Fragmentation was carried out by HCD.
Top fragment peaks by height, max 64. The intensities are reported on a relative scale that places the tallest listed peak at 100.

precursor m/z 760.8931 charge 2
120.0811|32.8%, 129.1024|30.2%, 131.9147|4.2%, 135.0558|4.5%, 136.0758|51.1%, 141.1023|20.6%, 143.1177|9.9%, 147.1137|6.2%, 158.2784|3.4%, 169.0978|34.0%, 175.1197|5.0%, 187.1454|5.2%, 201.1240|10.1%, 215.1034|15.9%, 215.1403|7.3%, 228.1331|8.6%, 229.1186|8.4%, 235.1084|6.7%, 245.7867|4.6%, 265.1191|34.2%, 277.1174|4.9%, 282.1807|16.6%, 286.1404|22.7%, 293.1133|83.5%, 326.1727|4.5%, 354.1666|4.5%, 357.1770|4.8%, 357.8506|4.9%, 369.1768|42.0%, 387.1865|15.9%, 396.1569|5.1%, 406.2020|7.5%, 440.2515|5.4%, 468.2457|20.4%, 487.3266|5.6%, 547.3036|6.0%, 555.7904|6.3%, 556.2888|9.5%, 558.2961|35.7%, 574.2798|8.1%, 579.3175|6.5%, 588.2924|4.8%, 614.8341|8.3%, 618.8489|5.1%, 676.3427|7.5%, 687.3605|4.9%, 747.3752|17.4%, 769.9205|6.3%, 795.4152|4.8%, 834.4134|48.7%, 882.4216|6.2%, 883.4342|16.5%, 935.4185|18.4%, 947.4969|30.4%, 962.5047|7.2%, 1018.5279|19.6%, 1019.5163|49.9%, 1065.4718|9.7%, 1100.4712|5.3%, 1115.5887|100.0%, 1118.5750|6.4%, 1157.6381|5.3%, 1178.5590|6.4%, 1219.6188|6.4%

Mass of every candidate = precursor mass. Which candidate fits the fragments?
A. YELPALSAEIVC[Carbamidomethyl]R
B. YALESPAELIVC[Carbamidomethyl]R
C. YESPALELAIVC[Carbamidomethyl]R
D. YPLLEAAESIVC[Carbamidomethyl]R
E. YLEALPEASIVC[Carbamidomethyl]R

Final answer: A, YELPALSAEIVC[Carbamidomethyl]R. The matched b and y ions number 14 for A, 3 for B, 4 for C, 4 for D and 7 for E.

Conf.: 0.99
Annotated peaks:
175.1197  y1
547.3036  y4
676.3427  y5
747.3752  y6
834.4134  y7
947.4969  y8
1018.5279  y9
1115.5887  y10
558.2961  y10++
614.8341  y11++
293.1133  b2
406.2020  b3
574.2798  b5
687.3605  b6
265.1191  a2
141.1023  internal PA-CO
169.0978  internal PA
201.1240  internal LS
282.1807  internal LPA
440.2515  internal PALSA
136.0758  immonium Y